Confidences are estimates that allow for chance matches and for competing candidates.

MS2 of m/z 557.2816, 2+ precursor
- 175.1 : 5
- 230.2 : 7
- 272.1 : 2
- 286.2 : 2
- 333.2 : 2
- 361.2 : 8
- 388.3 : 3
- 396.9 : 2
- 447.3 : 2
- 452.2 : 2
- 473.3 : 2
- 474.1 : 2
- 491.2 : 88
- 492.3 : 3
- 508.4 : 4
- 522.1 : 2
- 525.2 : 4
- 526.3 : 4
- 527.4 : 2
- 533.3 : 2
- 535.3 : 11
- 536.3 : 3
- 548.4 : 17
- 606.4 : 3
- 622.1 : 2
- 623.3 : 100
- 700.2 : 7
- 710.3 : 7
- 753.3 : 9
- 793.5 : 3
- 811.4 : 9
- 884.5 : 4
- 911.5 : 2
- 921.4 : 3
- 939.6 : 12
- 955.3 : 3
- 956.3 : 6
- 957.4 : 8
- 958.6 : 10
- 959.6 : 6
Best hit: [TMT6plex]-MFDSTQR (very high, 99%)
Modified residues: a TMT 6/10/11-plex tag on the N-terminus | Chemical formula: C44[13C]4H77N12[15N]O15S | Theoretical neutral mass: 1112.5487 Da | Precursor mass error: -0.1 ppm | Backbone bonds with an ion: 6 of 6
Fragment ions: y1 at 175.1; y2-NH3 at 286.2; a1 at 333.2; b1 at 361.2; y4-H2O at 473.3; y4 at 491.2; y4 13C at 492.3; b2 at 508.4; precursor-H2O++ at 548.4; y5 at 606.4; b3 at 623.3; b4 at 710.3; y6 at 753.3; b5-H2O at 793.5; b5 at 811.4; b6-H2O at 921.4; b6 at 939.6

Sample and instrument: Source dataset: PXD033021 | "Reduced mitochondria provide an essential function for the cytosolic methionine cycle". The sample comes from Paratrimastix pyriformis. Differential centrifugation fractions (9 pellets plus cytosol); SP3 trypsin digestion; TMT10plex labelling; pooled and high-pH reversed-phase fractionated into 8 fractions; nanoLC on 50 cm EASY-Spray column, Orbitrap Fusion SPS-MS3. Sample details: material: cells; tmt channels: differential centrifugation subcellular fractions (LOPIT). The digestion used trypsin. Which instrument and fragmentation? Orbitrap Fusion and CID. Low-resolution MS/MS; allow 0.5 m/z on fragment masses.